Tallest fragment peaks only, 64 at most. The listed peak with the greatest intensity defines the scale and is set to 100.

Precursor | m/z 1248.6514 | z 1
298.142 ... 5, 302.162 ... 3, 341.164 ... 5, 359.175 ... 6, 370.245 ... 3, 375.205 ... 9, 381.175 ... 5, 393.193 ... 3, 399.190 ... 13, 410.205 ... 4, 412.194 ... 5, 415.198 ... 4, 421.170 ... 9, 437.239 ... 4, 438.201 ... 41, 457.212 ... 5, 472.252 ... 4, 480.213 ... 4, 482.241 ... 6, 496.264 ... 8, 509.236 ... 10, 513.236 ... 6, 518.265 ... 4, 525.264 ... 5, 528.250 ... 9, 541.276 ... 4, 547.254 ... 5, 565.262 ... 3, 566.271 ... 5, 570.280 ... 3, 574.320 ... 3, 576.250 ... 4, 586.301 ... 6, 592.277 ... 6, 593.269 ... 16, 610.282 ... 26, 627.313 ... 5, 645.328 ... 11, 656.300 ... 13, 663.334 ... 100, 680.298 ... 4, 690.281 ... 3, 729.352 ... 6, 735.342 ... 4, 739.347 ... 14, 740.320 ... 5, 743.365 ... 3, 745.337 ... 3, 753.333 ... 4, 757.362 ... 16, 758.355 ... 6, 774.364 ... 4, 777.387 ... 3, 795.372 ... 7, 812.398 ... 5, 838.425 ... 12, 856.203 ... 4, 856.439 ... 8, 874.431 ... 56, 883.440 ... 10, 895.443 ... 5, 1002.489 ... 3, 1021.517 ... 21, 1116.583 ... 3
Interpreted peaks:
  298.14 internal PEA
  359.18 internal FPN
  375.21 b3
  399.19 internal PEAT
  437.24 y4
  438.20 internal PNPE
  472.25 b4
  509.24 internal PNPEA
  566.27 y5
  586.30 b5
  610.28 internal PNPEAT
  645.33 y6-H2O
  663.33 y6
  777.39 y7
  795.37 b7-NH3
  812.40 b7
  856.44 y8-H2O
  874.43 y8
  883.44 b8
  1021.52 y9
  1116.58 y10-H2O
Suggested sequence: NIFPNPEATFV [firm, 99%]
Mods: none
Molecular formula: C59H85N13O17
Monoisotopic mass: 1247.6186 Da
Mass error: +20.4 ppm
Explained intensity: 59%
Backbone bonds with an ion: 7 of 10
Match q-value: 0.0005
Organism: Homo sapiens
Precursor neutral mass: 1247.644 Da
Order not shown by the fragments: N1-I2, T9-V11

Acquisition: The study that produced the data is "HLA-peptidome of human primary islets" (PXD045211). The material is from Homo sapiens. The sample: material: pancreatic islets; clinical group: non-diabetic donor; treatment: none (untreated); extract: HLA class I-bound peptides (W6/32 immunoprecipitation). Protease digestion: not performed. These spectra were measured on timsTOF SCP.